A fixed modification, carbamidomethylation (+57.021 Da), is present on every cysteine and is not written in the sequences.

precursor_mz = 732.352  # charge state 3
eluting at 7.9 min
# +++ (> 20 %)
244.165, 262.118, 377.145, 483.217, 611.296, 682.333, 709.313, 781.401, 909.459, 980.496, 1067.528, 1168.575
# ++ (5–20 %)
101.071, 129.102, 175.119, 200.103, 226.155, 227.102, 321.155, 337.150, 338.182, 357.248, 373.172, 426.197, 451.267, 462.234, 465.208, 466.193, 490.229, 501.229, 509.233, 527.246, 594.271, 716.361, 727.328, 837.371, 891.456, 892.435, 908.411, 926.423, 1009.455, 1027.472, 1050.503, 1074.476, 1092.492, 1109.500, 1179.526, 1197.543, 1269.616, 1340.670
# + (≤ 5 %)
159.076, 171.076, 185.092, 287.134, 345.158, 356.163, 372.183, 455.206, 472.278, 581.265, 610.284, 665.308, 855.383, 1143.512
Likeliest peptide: EDKQPEQATTSAQVACLYR
Conf.: 99%
Other candidates: none
Intensity explained: 69%
Bonds covered: 15 of 18
Observed mass: 2194.034 Da
Peak identities:
y5: 682.333
y6: 781.401
y7: 909.459
y9: 1067.528
b6-H2O: 709.313
y4: 611.296
y8: 980.496
y10: 1168.575
b4-H2O: 483.217
b4: 501.229
b7-H2O: 837.371
y7-NH3: 892.435
y11: 1269.616
imm. Q: 101.071
int PEQA: 426.197
y1: 175.119
b9-H2O: 1009.455
y2: 338.182
y3: 451.267
int PE: 227.102
y9-NH3: 1050.503
int QA: 200.103
b8: 926.423
b6: 727.328
b3: 373.172
y12: 1340.670
y4-NH3: 594.271
int PEQAT: 527.246
y2-NH3: 321.155
b9: 1027.472
b11-H2O: 1197.543
b8-H2O: 908.411
b7: 855.383
int SAQ: 287.134
int SA: 159.076
int ACL: 345.158
y5-NH3: 665.308

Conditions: The protein sample was treated with trypsin for digestion. Tandem mass spectra were obtained on Orbitrap Fusion Lumos.